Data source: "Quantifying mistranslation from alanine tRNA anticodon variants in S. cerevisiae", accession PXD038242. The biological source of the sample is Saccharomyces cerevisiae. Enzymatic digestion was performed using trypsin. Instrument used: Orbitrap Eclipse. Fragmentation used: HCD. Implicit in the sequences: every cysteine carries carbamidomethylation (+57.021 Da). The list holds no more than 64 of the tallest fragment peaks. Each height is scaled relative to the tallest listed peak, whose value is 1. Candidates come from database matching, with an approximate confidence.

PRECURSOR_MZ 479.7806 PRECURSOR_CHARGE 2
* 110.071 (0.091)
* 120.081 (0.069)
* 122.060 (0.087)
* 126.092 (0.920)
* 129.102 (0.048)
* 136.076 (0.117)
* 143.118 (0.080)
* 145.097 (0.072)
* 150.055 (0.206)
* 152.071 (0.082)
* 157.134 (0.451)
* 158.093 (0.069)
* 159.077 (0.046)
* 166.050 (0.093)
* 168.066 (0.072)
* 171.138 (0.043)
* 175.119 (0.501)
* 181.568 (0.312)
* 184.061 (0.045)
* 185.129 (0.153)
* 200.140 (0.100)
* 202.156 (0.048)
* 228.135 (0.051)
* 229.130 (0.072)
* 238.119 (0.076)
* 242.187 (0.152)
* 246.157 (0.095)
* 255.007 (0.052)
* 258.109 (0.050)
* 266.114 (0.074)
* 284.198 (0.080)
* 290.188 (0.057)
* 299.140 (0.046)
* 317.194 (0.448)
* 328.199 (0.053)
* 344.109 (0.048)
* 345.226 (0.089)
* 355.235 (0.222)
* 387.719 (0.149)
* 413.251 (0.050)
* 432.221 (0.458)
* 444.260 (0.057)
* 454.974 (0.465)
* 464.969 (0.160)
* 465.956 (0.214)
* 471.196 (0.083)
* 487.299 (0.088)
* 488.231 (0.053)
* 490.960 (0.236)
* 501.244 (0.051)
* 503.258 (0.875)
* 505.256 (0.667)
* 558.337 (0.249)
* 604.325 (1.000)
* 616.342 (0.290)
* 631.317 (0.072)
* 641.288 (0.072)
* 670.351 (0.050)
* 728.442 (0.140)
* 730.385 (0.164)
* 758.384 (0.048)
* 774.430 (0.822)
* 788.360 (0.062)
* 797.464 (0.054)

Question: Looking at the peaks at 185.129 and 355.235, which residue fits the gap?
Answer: Spacing 170.106 -> lysine (K) with acetylation, residue mass 170.106.

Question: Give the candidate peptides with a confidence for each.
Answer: ALK[Acetyl]VCK[Acetyl]R - 90%

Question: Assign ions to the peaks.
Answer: [(175.119, "y1"), (345.226, "y2"), (505.256, "y3"), (604.325, "y4"), (774.430, "y5"), (387.719, "y5(2+)"), (444.260, "y6(2+)"), (185.129, "b2"), (355.235, "b3"), (158.093, "y1-17"), (328.199, "y2-17"), (488.231, "y3-17"), (157.134, "a2"), (126.092, "immonium K(ac)-17"), (143.118, "immonium K(ac)")]

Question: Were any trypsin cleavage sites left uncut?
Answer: No site was missed.

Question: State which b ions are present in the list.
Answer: b2 and b3.